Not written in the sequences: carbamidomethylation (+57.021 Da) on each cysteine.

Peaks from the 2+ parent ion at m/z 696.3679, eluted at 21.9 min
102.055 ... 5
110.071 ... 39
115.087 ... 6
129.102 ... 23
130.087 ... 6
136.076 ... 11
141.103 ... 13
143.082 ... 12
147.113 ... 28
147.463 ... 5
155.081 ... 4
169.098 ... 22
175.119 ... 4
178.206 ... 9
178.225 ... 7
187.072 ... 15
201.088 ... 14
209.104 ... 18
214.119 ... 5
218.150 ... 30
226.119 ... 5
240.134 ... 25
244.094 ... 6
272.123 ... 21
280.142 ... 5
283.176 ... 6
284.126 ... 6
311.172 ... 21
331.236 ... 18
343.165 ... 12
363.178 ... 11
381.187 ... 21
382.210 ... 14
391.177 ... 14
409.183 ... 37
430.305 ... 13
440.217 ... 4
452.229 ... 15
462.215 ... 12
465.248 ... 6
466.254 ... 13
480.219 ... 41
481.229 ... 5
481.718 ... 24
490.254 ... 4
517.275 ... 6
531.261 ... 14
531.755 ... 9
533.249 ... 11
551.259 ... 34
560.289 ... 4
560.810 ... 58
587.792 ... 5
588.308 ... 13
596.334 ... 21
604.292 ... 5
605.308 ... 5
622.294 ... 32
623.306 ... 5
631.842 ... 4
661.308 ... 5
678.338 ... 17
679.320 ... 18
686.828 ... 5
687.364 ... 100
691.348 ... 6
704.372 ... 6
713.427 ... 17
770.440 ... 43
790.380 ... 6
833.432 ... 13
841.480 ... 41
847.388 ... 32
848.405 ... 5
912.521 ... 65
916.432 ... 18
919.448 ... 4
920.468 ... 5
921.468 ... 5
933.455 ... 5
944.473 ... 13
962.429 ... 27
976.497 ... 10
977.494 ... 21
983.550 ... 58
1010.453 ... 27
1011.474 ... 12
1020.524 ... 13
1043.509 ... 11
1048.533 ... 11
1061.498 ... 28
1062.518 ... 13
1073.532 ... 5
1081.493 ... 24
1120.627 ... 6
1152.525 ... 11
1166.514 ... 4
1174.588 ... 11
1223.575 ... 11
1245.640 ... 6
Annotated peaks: 102.055 a1, 110.071 imm(H), 115.087 AA-CO internal, 129.102 y1-H2O, 130.087 y1-NH3, 143.082 AA internal, 147.113 y1, 155.081 GP internal, 187.072 GE internal, 201.088 b2, 209.104 AH internal, 214.119 AAA internal, 218.150 y2, 226.119 AGP internal, 272.123 b3, 280.142 AAH internal, 284.126 PGE internal, 331.236 y3, 381.187 a4, 391.177 b4-H2O, 409.183 b4, 430.305 y4, 452.229 a5, 462.215 b5-H2O, 480.219 b5, 481.229 b5 M+1, 481.718 b11++, 531.261 b12++, 531.755 b12++ M+1, 533.249 b6-H2O, 551.259 b6, 560.810 y12++, 587.792 b13++, 596.334 y13++, 604.292 b7-H2O, 622.294 b7, 623.306 b14++, 631.842 y14++, 661.308 b8-H2O, 679.320 b8, 687.364 p-H2O++, 713.427 y7, 770.440 y8, 841.480 y9, 912.521 y10, 962.429 b11, 983.550 y11, 1043.509 b12-H2O, 1061.498 b12, 1062.518 b12 M+1, 1120.627 y12, 1174.588 b13, 1245.640 b14
Top hit: EAAHAAAGPGEVLAK
Assignment confidence: secure
Formula: C60H98N18O20
Calculated mass: 1390.7205 Da
Mass error: +0.6 ppm
Share of listed intensity explained: 68%
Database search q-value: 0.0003

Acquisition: Measured on Orbitrap Fusion ETD (HCD). Origin: chemical peptide synthesis.